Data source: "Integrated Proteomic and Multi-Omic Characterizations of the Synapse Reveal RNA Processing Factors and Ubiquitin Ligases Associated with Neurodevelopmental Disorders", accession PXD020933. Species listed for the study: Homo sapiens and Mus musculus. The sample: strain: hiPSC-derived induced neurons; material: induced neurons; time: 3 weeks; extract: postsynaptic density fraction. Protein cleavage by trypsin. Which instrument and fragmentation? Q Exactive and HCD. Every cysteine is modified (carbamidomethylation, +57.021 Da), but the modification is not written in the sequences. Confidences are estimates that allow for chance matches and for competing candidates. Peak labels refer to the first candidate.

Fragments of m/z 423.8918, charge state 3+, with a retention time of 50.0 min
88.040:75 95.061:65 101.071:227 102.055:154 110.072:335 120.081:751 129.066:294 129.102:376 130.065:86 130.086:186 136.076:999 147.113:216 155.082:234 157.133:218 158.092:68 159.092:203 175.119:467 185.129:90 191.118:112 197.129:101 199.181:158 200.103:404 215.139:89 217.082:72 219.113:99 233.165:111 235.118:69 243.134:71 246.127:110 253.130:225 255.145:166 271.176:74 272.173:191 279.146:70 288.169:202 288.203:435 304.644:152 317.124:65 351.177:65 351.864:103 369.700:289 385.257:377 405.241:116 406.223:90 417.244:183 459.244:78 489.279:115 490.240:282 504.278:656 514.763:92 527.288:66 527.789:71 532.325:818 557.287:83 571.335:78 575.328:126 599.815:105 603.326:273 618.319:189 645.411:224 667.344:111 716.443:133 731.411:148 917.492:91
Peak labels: 88.040 imm D; 102.055 imm E; 120.081 imm F; 136.076 imm Y; 158.092 y(1)-NH3; 175.119 y(1); 191.118 a(2); 219.113 b(2); 271.176 y(2)-NH3; 288.203 y(2); 417.244 y(3); 490.240 b(4); 504.278 y(4); 575.328 a(5); 599.815 y(9)²⁺; 603.326 b(5); 667.344 y(5)
Proposed sequence: AFRDLYSELR [secure, 99%]
PTMs: none; Calculated mass: 1268.6513 Da; Precursor error: +1.8 ppm; Intensity explained: 38%; Cleavages seen: 8 of 9; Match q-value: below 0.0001; Organism: Homo sapiens; Stretches of unproven order: R3-D4